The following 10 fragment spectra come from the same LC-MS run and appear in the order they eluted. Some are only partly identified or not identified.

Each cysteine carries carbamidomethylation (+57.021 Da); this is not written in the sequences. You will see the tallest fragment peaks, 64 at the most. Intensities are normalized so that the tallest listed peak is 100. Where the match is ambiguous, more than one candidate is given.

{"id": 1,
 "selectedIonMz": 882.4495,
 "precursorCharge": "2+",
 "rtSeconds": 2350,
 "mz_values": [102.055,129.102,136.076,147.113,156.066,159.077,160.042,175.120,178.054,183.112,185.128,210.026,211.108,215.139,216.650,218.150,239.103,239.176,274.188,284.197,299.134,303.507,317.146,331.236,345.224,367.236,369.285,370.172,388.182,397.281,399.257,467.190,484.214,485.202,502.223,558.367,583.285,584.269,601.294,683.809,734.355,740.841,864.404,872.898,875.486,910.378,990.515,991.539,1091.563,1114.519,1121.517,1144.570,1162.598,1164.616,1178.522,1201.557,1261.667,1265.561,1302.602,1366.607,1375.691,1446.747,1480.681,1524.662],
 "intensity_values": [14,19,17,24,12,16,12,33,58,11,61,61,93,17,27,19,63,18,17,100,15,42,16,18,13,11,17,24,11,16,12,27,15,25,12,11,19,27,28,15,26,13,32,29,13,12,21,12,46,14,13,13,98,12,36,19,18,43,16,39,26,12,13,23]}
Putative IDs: {"IAVLTSGGDSQGM[Oxidation]NAAVR picked at isotope +1": "near certain, 99%"}
Fragment matches:
175.120 y1
274.188 y2
345.224 y3
734.355 y7
1121.517 y11
1178.522 y12
1265.561 y13
1366.607 y14
683.809 y14^2
185.128 b2
284.197 b3
397.281 b4
1114.519 y12-CH4SO
1201.557 y13-CH4SO
1302.602 y14-CH4SO
369.285 a4

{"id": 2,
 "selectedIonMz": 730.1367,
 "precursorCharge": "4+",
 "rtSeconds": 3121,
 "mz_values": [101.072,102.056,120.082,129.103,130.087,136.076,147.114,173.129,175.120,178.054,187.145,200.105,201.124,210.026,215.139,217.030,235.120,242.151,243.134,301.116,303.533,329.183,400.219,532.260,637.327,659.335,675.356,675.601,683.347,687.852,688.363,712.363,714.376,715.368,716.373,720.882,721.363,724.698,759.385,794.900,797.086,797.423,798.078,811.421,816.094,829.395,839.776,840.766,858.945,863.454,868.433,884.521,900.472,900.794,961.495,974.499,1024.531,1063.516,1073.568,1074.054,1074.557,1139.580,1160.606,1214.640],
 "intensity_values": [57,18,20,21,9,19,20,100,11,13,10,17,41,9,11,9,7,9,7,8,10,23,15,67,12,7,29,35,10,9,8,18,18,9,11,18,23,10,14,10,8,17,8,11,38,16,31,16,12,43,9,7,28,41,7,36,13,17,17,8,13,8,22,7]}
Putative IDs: {"SLQAAGLEVSMIKDVTPIPHN[Deamidated]GCRPPK picked at isotope +1": "very likely, 90%"}
Fragment matches:
147.114 y1
714.376 y6
829.395 y7
1063.516 y9
532.260 y9^2
637.327 y11^2
687.852 y12^2
794.900 y14^2
858.945 y15^2
1024.531 y18^2
683.347 y18^3
1074.054 y19^2
716.373 y19^3
759.385 y20^3
797.086 y21^3
816.094 y22^3
839.776 y23^3
863.454 y24^3
201.124 b2
329.183 b3
400.219 b4
129.103 y1-H2O
130.087 y1-NH3
1214.640 y22-H2O^2
173.129 a2
200.105 internal QA
215.139 internal LE-CO
235.120 internal PH
242.151 internal LQ
243.134 internal LE
101.072 immonium Q
102.056 immonium E
797.423 y21^3 isotope
1074.557 y19^2 isotope

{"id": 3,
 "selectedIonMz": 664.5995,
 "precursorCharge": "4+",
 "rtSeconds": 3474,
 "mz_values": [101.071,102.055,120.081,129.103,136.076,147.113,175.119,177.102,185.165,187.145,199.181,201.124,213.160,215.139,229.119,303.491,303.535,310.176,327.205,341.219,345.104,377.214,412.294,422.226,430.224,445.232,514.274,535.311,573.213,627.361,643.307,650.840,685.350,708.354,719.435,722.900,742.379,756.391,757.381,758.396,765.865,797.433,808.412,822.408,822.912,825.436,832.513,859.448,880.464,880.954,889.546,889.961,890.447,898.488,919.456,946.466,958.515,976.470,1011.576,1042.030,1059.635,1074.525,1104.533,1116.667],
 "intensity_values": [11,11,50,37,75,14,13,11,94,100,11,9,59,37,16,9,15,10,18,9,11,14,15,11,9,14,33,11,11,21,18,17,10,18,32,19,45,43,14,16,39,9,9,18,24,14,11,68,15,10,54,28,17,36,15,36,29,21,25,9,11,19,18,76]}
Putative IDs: {"TLETKPDLIIDDGGDLVTMLHTTR picked at isotope +1": "near certain, 99%"}
Fragment matches:
175.119 y1
377.214 y3
514.274 y4
627.361 y5
758.396 y6
859.448 y7
430.224 y7^2
958.515 y8
650.840 y12^2
708.354 y13^2
765.865 y14^2
822.408 y15^2
215.139 b2
445.232 b4
898.488 b8
1011.576 b9
889.961 b17-NH3^2
187.145 a2
327.205 internal TKP
345.104 internal DDGG
102.055 immonium E
822.912 y15^2 isotope

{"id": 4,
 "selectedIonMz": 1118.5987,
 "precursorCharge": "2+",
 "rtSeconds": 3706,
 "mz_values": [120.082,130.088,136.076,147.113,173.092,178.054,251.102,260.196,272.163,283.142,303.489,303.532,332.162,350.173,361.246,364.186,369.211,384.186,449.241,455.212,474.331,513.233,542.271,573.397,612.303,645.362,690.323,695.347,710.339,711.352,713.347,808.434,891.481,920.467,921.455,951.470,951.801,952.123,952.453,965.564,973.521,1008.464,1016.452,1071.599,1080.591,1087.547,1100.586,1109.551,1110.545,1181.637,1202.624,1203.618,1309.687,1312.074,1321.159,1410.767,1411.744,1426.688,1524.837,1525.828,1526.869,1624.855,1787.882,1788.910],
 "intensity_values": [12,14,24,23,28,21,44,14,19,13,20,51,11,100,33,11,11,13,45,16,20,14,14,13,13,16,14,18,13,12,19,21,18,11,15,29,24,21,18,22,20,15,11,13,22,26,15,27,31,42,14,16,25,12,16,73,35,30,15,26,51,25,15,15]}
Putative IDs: {"LPEDPGTPIIMVGPGTGIAPFR picked at isotope +1": "toss-up, 50%"}
Fragment matches:
1071.599 y11
1202.624 y12
1525.828 y15
455.212 b4
710.339 b7
920.467 b9
1410.767 y14-H2O
120.082 immonium F
1203.618 y12 isotope

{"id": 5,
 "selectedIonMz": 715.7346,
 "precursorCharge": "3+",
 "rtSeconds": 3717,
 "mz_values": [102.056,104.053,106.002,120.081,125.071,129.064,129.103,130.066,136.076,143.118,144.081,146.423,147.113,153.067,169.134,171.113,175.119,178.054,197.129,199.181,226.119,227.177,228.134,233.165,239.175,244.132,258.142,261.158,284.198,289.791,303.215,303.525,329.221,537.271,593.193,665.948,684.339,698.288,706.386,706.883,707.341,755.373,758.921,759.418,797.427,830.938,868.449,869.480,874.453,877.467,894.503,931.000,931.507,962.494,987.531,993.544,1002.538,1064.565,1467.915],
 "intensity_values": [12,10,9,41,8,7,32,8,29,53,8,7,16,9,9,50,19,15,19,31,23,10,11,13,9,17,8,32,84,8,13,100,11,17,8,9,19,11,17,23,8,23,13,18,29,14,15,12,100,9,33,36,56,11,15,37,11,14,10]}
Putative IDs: {"GLLISAIRDPDPVIFFENK picked at isotope +1": "near certain, 99%"}
Fragment matches:
147.113 y1
261.158 y2
537.271 y4
684.339 y5
797.427 y6
993.544 y8
830.938 y14^2
874.453 y15^2
931.000 y16^2
987.531 y17^2
171.113 b2
284.198 b3
129.103 y1-H2O
244.132 y2-NH3
869.480 b16-NH3^2
143.118 a2
169.134 internal PV-CO
197.129 internal PV
199.181 internal LL-CO
227.177 internal LL
102.056 immonium E
120.081 immonium F
931.507 y16^2 isotope

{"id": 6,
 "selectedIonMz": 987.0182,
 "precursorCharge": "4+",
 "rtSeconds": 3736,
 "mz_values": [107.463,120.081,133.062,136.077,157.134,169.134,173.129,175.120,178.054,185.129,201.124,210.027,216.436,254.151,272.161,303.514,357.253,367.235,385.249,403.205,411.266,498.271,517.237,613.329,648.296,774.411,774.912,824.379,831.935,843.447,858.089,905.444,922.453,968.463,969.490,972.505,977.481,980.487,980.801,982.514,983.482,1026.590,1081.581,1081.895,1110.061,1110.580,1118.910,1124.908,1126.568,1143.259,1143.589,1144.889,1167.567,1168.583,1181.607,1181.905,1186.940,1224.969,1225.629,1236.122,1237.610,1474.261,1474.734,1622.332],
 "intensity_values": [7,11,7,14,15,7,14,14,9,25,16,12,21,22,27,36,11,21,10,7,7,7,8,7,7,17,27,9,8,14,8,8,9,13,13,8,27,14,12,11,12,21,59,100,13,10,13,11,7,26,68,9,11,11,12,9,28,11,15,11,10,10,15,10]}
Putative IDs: {"LASIMGQPVVYVLTHDSIAVGEDGPTHEPIEQLASIR picked at isotope +2": "very likely, 85%"}
Fragment matches:
175.120 y1
1026.590 y9
774.411 y14^2
831.935 y15^2
1110.061 y21^2
1167.567 y22^2
1236.122 y23^2
858.089 y24^3
1474.261 y27^2
1081.581 y30^3
1143.259 y32^3
1186.940 y33^3
185.129 b2
272.161 b3
385.249 b4
254.151 b3-H2O
367.235 b4-H2O
498.271 b5-H2O
157.134 a2
357.253 a4
403.205 internal ASIM
136.077 immonium Y
774.912 y14^2 isotope
1143.589 y32^3 isotope

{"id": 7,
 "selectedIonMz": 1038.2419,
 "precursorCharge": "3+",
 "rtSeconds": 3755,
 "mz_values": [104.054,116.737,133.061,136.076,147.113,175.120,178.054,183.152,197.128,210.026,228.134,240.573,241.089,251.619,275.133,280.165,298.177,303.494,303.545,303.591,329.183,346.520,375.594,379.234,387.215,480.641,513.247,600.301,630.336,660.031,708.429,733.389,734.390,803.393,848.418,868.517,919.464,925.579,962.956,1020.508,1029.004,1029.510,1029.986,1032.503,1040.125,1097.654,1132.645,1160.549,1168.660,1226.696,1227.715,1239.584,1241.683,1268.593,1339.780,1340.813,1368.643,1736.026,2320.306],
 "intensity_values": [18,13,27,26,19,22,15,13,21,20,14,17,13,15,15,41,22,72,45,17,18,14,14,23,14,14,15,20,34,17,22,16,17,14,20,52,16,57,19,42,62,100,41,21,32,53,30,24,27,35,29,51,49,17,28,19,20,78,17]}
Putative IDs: {"LGMTQVFAADGSVVPVTVIEATPNVVLQKK picked at isotope +1": "very likely, 90%"}
Fragment matches:
147.113 y1
925.579 y8
1097.654 y10
1226.696 y11
1339.780 y12
1736.026 y16
868.517 y16^2
1132.645 y22^2
1241.683 y24^2
630.336 b6
848.418 b8
919.464 b9
513.247 b5-H2O
1160.549 b12-H2O
280.165 internal PVT-H2O
298.177 internal PVT
329.183 internal TQV
104.054 immonium M

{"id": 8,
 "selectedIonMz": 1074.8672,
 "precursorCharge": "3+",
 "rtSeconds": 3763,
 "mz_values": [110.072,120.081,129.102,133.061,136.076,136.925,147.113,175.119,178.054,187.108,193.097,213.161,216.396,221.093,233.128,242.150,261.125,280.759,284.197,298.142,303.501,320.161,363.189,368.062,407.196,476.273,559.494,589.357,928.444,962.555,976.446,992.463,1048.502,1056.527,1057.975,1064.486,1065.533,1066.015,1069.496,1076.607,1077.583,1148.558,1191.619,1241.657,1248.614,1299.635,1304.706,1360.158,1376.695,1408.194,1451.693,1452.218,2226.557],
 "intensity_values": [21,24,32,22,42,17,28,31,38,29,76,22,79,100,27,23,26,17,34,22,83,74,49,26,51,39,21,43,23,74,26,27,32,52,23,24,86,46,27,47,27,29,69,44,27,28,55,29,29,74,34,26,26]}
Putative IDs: {"GYVSPYM[Oxidation]ITDTDKMEAVLDNPYILITDK picked at isotope +1": "toss-up, 50%", "GYVSPYMITDTDKM[Oxidation]EAVLDNPYILITDK picked at isotope +1": "toss-up, 40%"}
Fragment matches for the first candidate:
147.113 y1
363.189 y3
476.273 y4
589.357 y5
962.555 y8
1076.607 y9
1191.619 y10
1304.706 y11
1408.194 y24^2
1451.693 y25^2
221.093 b2
320.161 b3
407.196 b4
129.102 y1-H2O
1064.486 b19-H2O^2
193.097 a2
187.108 internal VS
213.161 internal VL
233.128 internal PY-CO
261.125 internal PY
284.197 internal AVL
136.076 immonium Y

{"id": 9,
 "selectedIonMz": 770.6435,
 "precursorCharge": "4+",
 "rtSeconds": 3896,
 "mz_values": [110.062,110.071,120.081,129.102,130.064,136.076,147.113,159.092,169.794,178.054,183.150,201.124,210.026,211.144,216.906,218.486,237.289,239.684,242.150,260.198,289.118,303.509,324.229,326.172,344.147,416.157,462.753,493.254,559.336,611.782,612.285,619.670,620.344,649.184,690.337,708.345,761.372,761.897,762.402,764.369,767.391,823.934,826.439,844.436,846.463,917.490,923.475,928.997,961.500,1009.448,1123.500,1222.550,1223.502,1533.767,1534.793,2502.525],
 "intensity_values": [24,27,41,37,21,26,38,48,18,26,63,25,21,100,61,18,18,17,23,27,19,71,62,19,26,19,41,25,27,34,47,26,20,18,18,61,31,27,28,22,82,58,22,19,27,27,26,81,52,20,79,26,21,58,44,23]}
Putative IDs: {"HQNLSQWDNVPILPLDVWEHAYYLK picked at isotope +1": "very likely, 90%"}
Fragment matches:
147.113 y1
260.198 y2
923.475 y7
1533.767 y12
767.391 y12^2
823.934 y13^2
928.997 y15^2
619.670 y15^3
493.254 b4
708.345 b6
1009.448 b8
1123.500 b9
1222.550 b10
611.782 b10^2
129.102 y1-H2O
690.337 b6-H2O
324.229 internal PIL
326.172 internal PLD
416.157 internal WDN
110.071 immonium H
136.076 immonium Y
159.092 immonium W
612.285 b10^2 isotope

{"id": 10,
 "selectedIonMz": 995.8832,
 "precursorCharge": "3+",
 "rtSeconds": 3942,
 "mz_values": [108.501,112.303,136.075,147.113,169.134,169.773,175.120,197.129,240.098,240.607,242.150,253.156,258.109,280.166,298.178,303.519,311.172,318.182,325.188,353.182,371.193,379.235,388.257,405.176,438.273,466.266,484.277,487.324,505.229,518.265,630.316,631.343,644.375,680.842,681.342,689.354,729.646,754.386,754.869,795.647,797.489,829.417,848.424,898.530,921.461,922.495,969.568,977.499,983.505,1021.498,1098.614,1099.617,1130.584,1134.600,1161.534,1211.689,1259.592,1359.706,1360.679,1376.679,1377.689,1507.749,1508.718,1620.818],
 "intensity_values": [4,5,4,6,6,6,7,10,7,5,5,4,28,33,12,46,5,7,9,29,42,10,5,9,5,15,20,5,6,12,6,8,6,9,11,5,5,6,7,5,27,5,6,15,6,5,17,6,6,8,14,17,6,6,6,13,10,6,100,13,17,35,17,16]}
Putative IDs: {"LGMTQVFAADGSVVPVTVIEATPNVVLQK picked at isotope +2": "very likely, 90%"}
Fragment matches:
147.113 y1
388.257 y3
487.324 y4
797.489 y7
898.530 y8
969.568 y9
1098.614 y10
1211.689 y11
630.316 b6
848.424 b8
1376.679 b14
1161.534 b12-NH3
1259.592 b13-H2O
1099.617 y10 isotope
1377.689 b14 isotope

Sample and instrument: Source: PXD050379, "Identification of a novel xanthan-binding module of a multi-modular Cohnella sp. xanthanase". Taxon: Cohnella sp. Culture supernatants in LDS buffer, short NuPAGE run, in-gel trypsin digestion; nanoLC C18 110 min gradient on Q Exactive HF-X, positive DDA HCD; MaxQuant LFQ. Peptides were produced with trypsin as the protease. Peptide fragmentation: HCD.